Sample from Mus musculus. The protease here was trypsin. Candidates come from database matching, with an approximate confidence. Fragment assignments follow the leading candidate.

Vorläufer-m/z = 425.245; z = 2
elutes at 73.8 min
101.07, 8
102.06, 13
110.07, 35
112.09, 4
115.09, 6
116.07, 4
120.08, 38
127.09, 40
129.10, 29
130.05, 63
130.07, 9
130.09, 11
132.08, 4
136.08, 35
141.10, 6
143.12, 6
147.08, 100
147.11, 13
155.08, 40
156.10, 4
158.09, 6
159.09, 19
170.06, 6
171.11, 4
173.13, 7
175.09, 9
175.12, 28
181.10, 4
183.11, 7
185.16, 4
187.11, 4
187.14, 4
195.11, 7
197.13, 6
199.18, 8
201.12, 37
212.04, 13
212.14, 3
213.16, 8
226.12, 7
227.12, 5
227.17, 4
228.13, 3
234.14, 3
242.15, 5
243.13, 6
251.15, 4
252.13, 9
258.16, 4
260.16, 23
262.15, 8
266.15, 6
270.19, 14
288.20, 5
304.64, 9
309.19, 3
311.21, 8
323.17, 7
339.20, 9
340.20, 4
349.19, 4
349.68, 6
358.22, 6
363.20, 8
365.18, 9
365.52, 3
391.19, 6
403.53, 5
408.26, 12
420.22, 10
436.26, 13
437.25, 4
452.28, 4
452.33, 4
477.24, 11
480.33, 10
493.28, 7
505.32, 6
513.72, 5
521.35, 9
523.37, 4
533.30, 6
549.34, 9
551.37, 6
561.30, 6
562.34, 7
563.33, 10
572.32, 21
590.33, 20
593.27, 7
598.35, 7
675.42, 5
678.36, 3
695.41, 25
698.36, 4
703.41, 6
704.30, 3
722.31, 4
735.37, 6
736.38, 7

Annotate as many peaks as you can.
immonium Q	101.07
a(2)	127.09
y(1)-NH3	130.05
y(1)	147.08
b(2)	155.08
internal PAG	226.12
y(2)-H2O	242.15
y(2)-NH3	243.13
b(3)	252.13
y(2)	260.16
internal PPA	266.15
internal PPAG	323.17
internal PAGL	339.20
b(4)	349.19
internal PPPA	363.20
b(5)	420.22
internal PPAGL	436.26
internal PAGLL	452.28
b(6)	477.24
internal PPPAGL	533.30
internal PPAGLL	549.34
a(7)	562.34
b(7)-H2O	572.32
b(7)	590.33
y(6)	598.35
a(8)	675.42
y(7)	695.41
b(8)	703.41

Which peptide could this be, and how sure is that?
GPPPAGLLQ, firm